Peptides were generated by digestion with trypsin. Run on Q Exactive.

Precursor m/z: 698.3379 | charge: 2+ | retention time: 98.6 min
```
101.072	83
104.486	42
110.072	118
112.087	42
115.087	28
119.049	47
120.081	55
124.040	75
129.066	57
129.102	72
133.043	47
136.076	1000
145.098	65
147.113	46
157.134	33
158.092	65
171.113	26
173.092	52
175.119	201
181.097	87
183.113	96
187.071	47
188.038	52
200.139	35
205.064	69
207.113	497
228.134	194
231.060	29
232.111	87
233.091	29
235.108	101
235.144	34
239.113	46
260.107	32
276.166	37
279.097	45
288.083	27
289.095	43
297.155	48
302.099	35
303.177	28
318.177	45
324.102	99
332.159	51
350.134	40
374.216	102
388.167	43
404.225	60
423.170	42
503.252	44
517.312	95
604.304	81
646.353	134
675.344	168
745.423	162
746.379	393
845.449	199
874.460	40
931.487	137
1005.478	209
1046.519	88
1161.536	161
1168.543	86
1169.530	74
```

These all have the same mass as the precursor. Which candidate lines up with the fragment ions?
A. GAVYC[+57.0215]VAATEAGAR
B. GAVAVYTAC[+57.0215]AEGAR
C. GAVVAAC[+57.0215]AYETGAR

Select A (GAVYC[+57.0215]VAATEAGAR). The number of matched b and y ions is 12 for A, 6 for B and 6 for C.

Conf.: very high, 99%
What each peak is: 101.072 (a2), 112.087 (immonium R-17), 129.066 (b2), 133.043 (immonium C(cam)), 136.076 (immonium Y), 145.098 (internal-AT-28), 158.092 (y1-17), 171.113 (internal-AV), 173.092 (internal-AT), 175.119 (y1), 200.139 (a3), 228.134 (b3), 232.111 (internal-C[+57.0215]V-28), 260.107 (internal-C[+57.0215]V), 303.177 (y3), 324.102 (internal-YC[+57.0215]), 374.216 (y4), 423.170 (internal-VYC[+57.0215]), 503.252 (y5), 604.304 (y6), 675.344 (y7), 746.379 (y8), 845.449 (y9), 1005.478 (y10), 1168.543 (y11)